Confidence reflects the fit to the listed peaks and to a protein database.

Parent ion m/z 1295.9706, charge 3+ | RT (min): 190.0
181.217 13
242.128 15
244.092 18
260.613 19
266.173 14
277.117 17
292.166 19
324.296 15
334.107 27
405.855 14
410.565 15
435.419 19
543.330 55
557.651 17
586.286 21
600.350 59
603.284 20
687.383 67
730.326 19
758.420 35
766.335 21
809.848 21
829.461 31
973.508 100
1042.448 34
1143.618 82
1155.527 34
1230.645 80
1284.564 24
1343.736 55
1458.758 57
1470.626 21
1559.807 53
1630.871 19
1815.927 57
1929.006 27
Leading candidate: YKSNGESFEIEADM[Oxidation]VVAAIGQATDLSGLGSAASGPWLK, 99%
Mods: oxidation on M14 | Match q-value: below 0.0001 | Neutral mass: 3884.890 Da
Interpreted peaks:
181.217 13 ?
242.128 15 ?
244.092 18 ?
260.613 19 ?
266.173 14 ?
277.117 17 internal-FE
292.166 19 b2
324.296 15 ?
334.107 27 internal-ADM[Oxidation]
405.855 14 ?
410.565 15 ?
435.419 19 ?
543.330 55 y4
557.651 17 ?
586.286 21 ?
600.350 59 y5
603.284 20 ?
687.383 67 y6
730.326 19 ?
758.420 35 y7
766.335 21 b7
809.848 21 ?
829.461 31 y8
973.508 100 y10
1042.448 34 b9
1143.618 82 y12
1155.527 34 b10
1230.645 80 y13
1284.564 24 b11
1343.736 55 y14
1458.758 57 y15
1470.626 21 b13
1559.807 53 y16
1630.871 19 ?
1815.927 57 y19
1929.006 27 y20

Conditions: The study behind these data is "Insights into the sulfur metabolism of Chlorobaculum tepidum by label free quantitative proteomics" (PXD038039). The sample material stems from Chlorobaculum tepidum TLS. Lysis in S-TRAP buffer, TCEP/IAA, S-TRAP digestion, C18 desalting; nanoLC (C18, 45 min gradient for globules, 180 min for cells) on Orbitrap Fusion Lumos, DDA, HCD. Sample details: material: whole cell lysate; time: 40 hours post incubation. Digest: trypsin. Peptide fragmentation: HCD.